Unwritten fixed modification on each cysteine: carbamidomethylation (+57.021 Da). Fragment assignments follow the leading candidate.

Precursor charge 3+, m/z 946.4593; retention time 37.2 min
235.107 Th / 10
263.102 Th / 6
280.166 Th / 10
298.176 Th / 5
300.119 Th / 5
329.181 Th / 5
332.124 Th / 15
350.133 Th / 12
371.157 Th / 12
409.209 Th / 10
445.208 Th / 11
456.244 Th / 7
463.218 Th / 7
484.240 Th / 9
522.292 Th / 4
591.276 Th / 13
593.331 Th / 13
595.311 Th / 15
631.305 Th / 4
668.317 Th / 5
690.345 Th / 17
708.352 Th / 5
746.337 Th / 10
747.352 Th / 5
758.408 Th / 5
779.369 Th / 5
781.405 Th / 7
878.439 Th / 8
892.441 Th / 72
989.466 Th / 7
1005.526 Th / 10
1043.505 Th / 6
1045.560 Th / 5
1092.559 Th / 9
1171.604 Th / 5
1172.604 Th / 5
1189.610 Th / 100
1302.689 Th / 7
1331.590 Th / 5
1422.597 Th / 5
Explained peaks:
* 409.209 = y3 +FDK
* 522.292 = y4 +I
* 593.331 = y5 +A
* 708.352 = y6 +D
* 892.441 = y8 +PS
* 1005.526 = y9 +L
* 1092.559 = y10 +S
* 1189.610 = y11 +P
* 595.311 = y11²⁺
* 1302.689 = y12 +L
* 263.102 = b2 +DF
* 350.133 = b3 +S
* 463.218 = b4 +L
* 591.276 = b5 +Q
* 690.345 = b6 +V
* 989.466 = b9 +GNQ
* 1422.597 = b13
* 1171.604 = y11-H2O
* 332.124 = b3-H2O
* 445.208 = b4-H2O
* 235.107 = a2
* 280.166 = int(LPS-H2O)
* 298.176 = int(LPS)
* 300.119 = int(PSD)
* 329.181 = int(SLQ)
* 371.157 = int(PSDA)
* 484.240 = int(PSDAI)
* 631.305 = int(PSDAIF)
* 1172.604 = y11-H2O+i
Proposed peptides:
1) DFSLQVGNQESGCLLPSLPSDAIFDK	99%
PTMs: only the fixed ones
Elemental formula: C124H193N31O43S
Calculated monoisotopic mass: 2836.3589 Da
Backbone bonds with an ion: 16 of 25
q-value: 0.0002
Measured neutral mass: 2836.356 Da

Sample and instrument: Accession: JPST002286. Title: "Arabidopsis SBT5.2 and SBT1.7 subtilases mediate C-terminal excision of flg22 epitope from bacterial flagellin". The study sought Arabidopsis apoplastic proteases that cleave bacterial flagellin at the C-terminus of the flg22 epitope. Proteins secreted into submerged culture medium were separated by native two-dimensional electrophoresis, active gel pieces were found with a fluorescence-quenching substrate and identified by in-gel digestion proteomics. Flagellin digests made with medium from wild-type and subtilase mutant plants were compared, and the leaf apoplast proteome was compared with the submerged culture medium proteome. The sample: organism: Arabidopsis thaliana; strain: Columbia; material: native 2D gel piece of submerged culture medium; genotype: wild type; medium: B5 liquid medium with 1% sucrose; extract: in-gel Lys-C/trypsin digest. The digest was prepared with trypsin. Data were collected with HCD fragmentation on Q Exactive.